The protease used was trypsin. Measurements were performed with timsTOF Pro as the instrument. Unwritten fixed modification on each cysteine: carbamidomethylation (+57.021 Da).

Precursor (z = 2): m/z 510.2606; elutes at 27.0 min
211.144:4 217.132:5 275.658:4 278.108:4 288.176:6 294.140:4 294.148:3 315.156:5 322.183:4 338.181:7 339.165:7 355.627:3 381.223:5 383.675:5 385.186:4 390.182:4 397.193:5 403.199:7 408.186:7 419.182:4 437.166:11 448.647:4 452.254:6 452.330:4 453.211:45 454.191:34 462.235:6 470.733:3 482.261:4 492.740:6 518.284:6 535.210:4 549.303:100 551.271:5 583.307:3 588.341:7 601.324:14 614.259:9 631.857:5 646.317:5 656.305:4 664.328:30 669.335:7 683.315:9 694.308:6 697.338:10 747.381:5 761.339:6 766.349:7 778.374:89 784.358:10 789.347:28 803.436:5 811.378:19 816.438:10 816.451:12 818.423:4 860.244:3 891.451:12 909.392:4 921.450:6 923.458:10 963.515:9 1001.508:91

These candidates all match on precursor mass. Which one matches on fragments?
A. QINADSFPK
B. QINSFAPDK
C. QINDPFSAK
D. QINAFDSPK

QINDPFSAK, listed as C.

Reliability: very strong, 99%
Peak assignments: 338.181 b3-H2O; 339.165 b3-NH3; 403.199 internal PFSA; 452.254 y4; 453.211 b4-H2O; 454.191 b4-NH3; 549.303 y5; 646.317 y6-H2O; 664.328 y6; 697.338 b6-H2O; 761.339 y7-NH3; 778.374 y7; 784.358 b7-H2O; 891.451 y8